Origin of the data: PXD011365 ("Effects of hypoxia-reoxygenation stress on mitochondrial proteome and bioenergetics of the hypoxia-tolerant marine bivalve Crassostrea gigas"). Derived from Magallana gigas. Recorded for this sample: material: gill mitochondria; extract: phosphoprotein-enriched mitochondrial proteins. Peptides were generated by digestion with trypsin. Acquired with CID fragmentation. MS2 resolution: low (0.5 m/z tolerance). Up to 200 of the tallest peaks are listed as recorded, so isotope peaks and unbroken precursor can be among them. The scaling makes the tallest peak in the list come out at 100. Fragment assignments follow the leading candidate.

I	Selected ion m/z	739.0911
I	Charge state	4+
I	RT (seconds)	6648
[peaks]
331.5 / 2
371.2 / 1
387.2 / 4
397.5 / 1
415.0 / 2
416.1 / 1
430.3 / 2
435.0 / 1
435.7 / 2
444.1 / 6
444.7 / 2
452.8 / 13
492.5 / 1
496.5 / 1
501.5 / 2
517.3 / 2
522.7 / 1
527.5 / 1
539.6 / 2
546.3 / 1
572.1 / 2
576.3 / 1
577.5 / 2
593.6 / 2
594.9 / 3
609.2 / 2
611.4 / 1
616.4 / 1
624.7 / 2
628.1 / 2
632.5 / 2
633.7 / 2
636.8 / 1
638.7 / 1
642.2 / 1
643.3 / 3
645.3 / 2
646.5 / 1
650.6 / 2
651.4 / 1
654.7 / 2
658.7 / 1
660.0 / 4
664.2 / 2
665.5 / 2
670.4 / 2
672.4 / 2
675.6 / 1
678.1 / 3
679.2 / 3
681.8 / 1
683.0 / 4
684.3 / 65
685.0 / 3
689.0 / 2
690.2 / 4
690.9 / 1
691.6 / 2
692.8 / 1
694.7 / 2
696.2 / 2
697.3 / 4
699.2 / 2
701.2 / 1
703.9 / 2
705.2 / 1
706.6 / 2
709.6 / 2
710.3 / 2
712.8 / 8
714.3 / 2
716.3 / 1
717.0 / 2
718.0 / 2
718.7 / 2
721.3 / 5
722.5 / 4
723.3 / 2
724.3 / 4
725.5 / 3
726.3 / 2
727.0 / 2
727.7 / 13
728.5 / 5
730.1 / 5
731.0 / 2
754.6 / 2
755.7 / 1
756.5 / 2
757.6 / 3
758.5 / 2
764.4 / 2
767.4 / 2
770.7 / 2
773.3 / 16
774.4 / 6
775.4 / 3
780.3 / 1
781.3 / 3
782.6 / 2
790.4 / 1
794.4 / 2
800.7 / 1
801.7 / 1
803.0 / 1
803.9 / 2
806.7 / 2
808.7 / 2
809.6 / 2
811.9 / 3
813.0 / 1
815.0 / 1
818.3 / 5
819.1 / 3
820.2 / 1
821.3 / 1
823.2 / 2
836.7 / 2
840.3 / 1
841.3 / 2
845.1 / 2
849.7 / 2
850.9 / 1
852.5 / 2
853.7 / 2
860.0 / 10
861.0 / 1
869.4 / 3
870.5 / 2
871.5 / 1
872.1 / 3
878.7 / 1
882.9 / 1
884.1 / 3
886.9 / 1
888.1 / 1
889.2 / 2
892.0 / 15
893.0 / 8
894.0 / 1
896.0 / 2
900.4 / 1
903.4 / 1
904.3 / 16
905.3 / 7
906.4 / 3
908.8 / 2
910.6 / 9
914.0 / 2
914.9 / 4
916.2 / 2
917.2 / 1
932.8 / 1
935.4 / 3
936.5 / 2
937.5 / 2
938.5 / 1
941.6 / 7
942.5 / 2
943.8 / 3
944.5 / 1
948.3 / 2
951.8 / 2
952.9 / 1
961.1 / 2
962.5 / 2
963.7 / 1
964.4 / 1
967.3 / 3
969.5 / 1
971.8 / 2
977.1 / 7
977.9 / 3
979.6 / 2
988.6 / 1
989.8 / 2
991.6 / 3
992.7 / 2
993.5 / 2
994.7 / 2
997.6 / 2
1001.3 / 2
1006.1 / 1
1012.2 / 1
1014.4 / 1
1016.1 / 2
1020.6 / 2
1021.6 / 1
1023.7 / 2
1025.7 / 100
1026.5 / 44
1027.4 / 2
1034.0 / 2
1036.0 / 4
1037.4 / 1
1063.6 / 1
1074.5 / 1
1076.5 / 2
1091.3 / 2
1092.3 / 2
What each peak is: 892.0 [y14^2+], 1025.7 [y17^2+ +PAV], 684.3 [y17^3+], 727.7 [y18^3+ +M], 904.3 [b7], 452.8 [b7^2+], 773.3 [y6 or b6], 905.3 [b7 13C]
Suggested sequence: DHYTQQMPAVFQQMQSMEENRINK - 99%
Chemical formula: C124H193N37O41S3
Theoretical neutral mass: 2952.3317 Da
Mass error: +1.2 ppm
Intensity explained: 34%
Cleavages seen: 3 of 23
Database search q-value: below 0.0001
Observed mass: 2952.335 Da